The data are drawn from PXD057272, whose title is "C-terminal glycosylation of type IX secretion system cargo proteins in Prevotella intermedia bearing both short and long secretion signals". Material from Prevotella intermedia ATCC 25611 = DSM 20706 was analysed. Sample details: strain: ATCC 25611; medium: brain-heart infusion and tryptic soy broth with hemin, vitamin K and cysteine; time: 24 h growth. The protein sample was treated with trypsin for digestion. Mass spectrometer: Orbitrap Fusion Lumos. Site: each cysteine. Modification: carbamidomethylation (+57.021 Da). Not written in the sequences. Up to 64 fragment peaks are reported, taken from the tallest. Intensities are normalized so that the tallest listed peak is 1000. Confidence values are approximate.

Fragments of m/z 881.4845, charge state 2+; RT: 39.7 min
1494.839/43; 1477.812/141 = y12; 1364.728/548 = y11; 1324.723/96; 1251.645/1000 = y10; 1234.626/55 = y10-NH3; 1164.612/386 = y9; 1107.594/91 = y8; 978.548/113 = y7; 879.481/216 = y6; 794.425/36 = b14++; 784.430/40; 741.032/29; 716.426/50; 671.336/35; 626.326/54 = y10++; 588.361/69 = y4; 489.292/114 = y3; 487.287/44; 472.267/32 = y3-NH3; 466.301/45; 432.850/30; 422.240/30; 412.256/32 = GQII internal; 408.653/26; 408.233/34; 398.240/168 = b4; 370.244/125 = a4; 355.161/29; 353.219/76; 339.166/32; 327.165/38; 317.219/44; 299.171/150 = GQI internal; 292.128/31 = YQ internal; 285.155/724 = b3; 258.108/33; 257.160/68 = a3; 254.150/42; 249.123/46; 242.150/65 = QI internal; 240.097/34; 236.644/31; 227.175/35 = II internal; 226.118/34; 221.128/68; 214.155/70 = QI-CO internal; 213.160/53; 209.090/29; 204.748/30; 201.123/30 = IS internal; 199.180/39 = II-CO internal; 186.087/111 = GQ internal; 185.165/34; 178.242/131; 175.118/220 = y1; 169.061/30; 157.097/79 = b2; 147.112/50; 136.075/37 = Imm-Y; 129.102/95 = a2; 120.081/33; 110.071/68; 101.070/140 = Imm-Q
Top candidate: VGQIISGEVYQVWKR
Conf.: high
PTMs: none; Formula: C81H128N22O22; Bonds covered: 11 of 14; Observed mass: 1760.954 Da